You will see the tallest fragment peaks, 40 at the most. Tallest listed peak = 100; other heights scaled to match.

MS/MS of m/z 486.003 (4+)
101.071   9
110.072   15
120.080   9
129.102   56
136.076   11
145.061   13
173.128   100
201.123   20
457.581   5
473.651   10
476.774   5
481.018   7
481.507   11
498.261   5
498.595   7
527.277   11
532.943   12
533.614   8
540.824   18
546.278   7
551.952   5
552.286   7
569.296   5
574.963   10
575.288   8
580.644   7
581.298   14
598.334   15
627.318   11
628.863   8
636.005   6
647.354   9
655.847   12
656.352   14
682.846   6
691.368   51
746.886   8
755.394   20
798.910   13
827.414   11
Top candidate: SLSGSQADDHIARRTAQK (confidence 90%)
Modified residues: none
Theoretical neutral mass: 1939.9824 Da
Matched intensity: 70%
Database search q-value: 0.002
Protein's organism: Homo sapiens
Neutral mass: 1939.983 Da
Order not shown by the fragments: S1-L2, H10-K18
Fragment matches:
mz,ion
101.071,imm. Q
110.072,imm. H
129.102,y1-H2O
145.061,int SG
173.128,a2
201.123,b2
532.943,y14^3
540.824,y9^2
551.952,y15^3
552.286,y15^3+i
598.334,y10^2
655.847,y11^2
656.352,y11^2+i
682.846,y12-NH3^2
691.368,y12^2
746.886,y13-NH3^2
755.394,y13^2
798.910,y14^2
827.414,y15^2

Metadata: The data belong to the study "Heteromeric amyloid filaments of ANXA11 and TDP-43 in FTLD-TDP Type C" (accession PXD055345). This sample is of Homo sapiens origin. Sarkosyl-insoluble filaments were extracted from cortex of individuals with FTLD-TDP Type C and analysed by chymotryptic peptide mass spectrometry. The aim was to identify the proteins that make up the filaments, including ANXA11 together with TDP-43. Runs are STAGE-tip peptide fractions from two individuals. Recorded for this sample: material: prefrontal cortex, sarkosyl-insoluble filament extract; clinical group: FTLD-TDP type C; extract: sarkosyl-insoluble, chymotrypsin digest; fraction: 4. The enzyme used for digestion was chymotrypsin. Which instrument and fragmentation? Q Exactive Plus and HCD.